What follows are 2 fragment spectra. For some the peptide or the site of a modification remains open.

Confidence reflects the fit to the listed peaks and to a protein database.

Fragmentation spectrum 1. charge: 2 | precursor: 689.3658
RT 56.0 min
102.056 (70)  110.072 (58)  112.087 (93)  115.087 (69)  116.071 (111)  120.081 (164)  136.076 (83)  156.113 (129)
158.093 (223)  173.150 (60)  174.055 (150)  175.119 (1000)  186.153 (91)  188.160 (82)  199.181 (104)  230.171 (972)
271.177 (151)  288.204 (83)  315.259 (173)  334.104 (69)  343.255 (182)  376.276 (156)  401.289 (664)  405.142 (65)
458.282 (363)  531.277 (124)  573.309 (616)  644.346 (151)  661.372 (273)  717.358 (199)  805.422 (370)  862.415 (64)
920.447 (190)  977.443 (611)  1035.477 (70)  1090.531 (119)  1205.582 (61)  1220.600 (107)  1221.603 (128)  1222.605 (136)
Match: (tmt)-LDDAW(diox)DLLR (prob. 90%)
Modified residues: a TMT 6/10/11-plex tag on the N-terminus and dioxidation on W5 | Cleavages seen: 8 of 8 | Source protein: Laminin subunit alpha-2 (Lama2, Q60675) | Position in protein: 1779-1787 | Precursor neutral mass: 1376.717 Da | Order not fixed by the main ion series: none
Peaks accounted for: 112.087 -> immonium R-NH3, 158.093 -> y1-NH3, 175.119 -> y1, 230.171 -> intact tag, 271.177 -> y2-NH3, 288.204 -> y2, 315.259 -> a1, 334.104 -> int W(diox)D, 343.255 -> b1, 401.289 -> y3, 405.142 -> int DAW(diox), 458.282 -> b2, 573.309 -> b3, 644.346 -> b4, 717.358 -> y5-NH3, 805.422 -> y6, 862.415 -> b5, 920.447 -> y7, 977.443 -> b6, 1035.477 -> y8, 1090.531 -> b7

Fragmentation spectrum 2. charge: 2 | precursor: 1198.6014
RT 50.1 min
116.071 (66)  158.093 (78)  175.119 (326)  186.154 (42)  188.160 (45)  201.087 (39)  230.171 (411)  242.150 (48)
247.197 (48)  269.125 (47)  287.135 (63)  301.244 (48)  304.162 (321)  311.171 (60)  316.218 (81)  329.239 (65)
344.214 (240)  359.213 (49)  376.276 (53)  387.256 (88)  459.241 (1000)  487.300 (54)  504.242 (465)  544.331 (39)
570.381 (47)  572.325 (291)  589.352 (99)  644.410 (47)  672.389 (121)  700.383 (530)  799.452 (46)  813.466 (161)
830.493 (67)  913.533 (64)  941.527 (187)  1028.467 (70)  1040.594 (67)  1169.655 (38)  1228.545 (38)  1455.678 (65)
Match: (tmt)-NDLQLQVQAEAD(-h2o)GLADAEER (prob. 45%); alternatively (tmt)-NDLQLQVQAEADGLAD(-h2o)AEER (prob. 40%)
Same sequence; the site is what is uncertain.
Source protein: Myosin-4 (Myh4, Q5SX39) | Position in protein: 889-908 | Precursor neutral mass: 2395.188 Da
Peaks accounted for (top candidate): 158.093 -> y1-NH3, 175.119 -> y1, 201.087 -> int AE, 230.171 -> intact tag, 242.150 -> int LQ, 287.135 -> y2-NH3, 304.162 -> y2, 316.218 -> a1, 344.214 -> b1, 459.241 -> b2, 504.242 -> y4, 544.331 -> a3, 572.325 -> b3, 672.389 -> a4, 700.383 -> b4, 813.466 -> b5, 913.533 -> a6, 941.527 -> b6, 1028.467 -> y10, 1040.594 -> b7, 1228.545 -> y12, 1455.678 -> y14

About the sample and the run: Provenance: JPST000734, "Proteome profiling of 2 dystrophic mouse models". Sample: Mus musculus. Conditions of this sample: strain: C57BL/6 background; material: tibialis anterior muscle; health: mixed: healthy and Duchenne muscular dystrophy models; time: 80 weeks of age; multiplexed genotypes: wild type, mdx, mdx52 (3 mice each); fraction: IEF fraction 01. Protease for the digest: trypsin. Precursors were fragmented using HCD; instrument: Q Exactive.